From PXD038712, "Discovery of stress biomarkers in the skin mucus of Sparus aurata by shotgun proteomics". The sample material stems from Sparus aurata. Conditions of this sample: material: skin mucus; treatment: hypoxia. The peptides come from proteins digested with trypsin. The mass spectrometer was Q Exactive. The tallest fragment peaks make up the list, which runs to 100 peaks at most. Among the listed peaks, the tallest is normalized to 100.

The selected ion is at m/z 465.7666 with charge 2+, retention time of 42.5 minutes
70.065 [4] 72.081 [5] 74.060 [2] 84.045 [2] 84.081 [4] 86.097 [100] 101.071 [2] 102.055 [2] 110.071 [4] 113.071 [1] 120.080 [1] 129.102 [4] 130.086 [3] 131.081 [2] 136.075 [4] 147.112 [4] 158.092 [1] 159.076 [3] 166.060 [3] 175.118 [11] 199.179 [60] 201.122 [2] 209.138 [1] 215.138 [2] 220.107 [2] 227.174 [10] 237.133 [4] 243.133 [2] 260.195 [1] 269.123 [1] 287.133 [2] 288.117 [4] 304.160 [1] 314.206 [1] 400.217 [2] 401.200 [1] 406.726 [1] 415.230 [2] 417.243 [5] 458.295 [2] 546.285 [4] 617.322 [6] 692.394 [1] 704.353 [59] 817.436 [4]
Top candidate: LISAEIER 99%
Mods: none | Precursor mass error: +0.5 ppm | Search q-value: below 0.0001 | Protein's organism: Sparus aurata | Precursor neutral mass: 929.519 Da
Assignments: 84.045 is imm(E-H2O) | 86.097 is imm(L/I) | 102.055 is imm(E) | 131.081 is internal-SA-CO | 158.092 is y1-NH3 | 159.076 is internal-SA | 175.118 is y1 | 199.179 is a2 | 201.122 is internal-IS | 215.138 is internal-EI-CO | 227.174 is b2 | 243.133 is internal-EI | 287.133 is y2-NH3 | 288.117 is internal-SAE | 304.160 is y2 | 314.206 is b3 | 400.217 is y3-NH3 | 401.200 is internal-ISAE | 417.243 is y3 | 546.285 is y4 | 617.322 is y5 | 704.353 is y6 | 817.436 is y7